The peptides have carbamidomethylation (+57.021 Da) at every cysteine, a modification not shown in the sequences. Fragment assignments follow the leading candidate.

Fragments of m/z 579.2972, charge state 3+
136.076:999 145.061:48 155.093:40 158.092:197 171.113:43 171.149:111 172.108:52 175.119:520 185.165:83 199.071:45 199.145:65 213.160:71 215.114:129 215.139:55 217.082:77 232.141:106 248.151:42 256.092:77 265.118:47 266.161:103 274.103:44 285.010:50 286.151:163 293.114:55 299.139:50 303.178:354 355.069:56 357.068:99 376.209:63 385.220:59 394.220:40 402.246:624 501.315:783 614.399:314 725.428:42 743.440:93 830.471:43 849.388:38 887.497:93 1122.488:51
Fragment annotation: 136.08 -> imm(Y) | 145.06 -> internal GS | 158.09 -> y1-NH3 | 171.11 -> internal VA | 171.15 -> internal VV-CO | 175.12 -> y1 | 185.17 -> internal IV-CO | 199.07 -> internal SE-H2O | 199.15 -> internal VV | 213.16 -> internal IV | 215.11 -> y2-NH3 | 217.08 -> internal SE | 232.14 -> y2 | 248.15 -> b2-H2O | 256.09 -> internal EGS-H2O | 265.12 -> internal YE-CO | 266.16 -> b2 | 274.10 -> internal EGS | 286.15 -> y3-NH3 | 293.11 -> internal YE | 303.18 -> y3 | 376.21 -> b3-H2O | 385.22 -> y4-NH3 | 394.22 -> b3 | 402.25 -> y4 | 501.32 -> y5 | 614.40 -> y6 | 725.43 -> y7-H2O | 743.44 -> y7 | 830.47 -> y8 | 849.39 -> b6 | 887.50 -> y9 | 1122.49 -> b9
Proposed peptides: {"HKQYYEGSEIVVAGR": "very high"}
Mods: none
Formula: C77H118N22O24
Precursor mass error: +0.5 ppm
Explained intensity: 93%
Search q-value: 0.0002
Source protein: Inter-alpha-trypsin inhibitor heavy chain H1 (ITIH1, A0A9L0S1S1)
Protein positions: 499-513

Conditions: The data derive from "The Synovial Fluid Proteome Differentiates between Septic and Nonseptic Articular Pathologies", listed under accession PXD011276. Sample origin: Equus caballus. Recorded for this sample: material: synovial fluid; health: osteochondrosis; extract: ProteoMiner low-abundance protein enrichment, on-bead tryptic digest. Enzyme: trypsin. Source instrument: Q Exactive.